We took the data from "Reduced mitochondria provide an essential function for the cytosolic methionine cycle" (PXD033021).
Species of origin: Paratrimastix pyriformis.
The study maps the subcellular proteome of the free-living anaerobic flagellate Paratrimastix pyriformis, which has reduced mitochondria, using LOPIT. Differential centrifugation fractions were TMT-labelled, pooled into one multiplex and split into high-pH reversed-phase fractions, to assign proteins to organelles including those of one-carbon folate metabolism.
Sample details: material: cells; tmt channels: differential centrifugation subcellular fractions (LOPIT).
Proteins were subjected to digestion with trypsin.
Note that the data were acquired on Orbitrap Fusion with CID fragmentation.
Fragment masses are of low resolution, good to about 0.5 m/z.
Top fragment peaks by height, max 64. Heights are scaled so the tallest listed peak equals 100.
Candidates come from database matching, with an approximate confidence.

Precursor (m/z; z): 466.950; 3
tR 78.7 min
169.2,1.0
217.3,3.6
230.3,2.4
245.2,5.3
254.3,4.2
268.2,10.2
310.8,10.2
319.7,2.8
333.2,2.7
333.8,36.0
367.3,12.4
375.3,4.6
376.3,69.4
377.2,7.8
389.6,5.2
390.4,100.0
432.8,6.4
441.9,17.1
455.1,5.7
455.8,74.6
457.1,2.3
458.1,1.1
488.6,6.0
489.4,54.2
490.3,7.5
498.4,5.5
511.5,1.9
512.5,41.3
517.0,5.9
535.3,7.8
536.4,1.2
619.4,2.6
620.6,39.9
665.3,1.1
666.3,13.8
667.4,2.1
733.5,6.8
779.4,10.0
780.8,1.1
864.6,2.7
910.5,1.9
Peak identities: 376.3 (y1), 489.4 (y2), 245.2 (y2++), 620.6 (y3), 310.8 (y3++), 733.5 (y4), 864.6 (y5), 432.8 (y5++), 517.0 (y7++), 535.3 (b3), 268.2 (b3++), 666.3 (b4), 333.8 (b4++), 779.4 (b5), 390.4 (b5++), 910.5 (b6), 455.8 (b6++), 512.5 (b7++), 367.3 (b1 or y4++), 377.2 (y1 isotope), 490.3 (y2 isotope), 536.4 (b3 isotope), 667.4 (b4 isotope)
Proposed sequence: (tmt)-HPAMIMLK(tmt) (99%)
Mods: a TMT 6/10/11-plex tag on the N-terminus and a TMT 6/10/11-plex tag on K8
Elemental formula: C58[13C]8H113N13[15N]2O13S2
Calculated monoisotopic mass: 1397.8293 Da
Matched intensity: 88%
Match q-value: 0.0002
From protein: Ribosome production factor 1 (PAPYR_6219, A0ABQ8UI52)
Species: Paratrimastix pyriformis
Order not shown by the fragments: P2-A3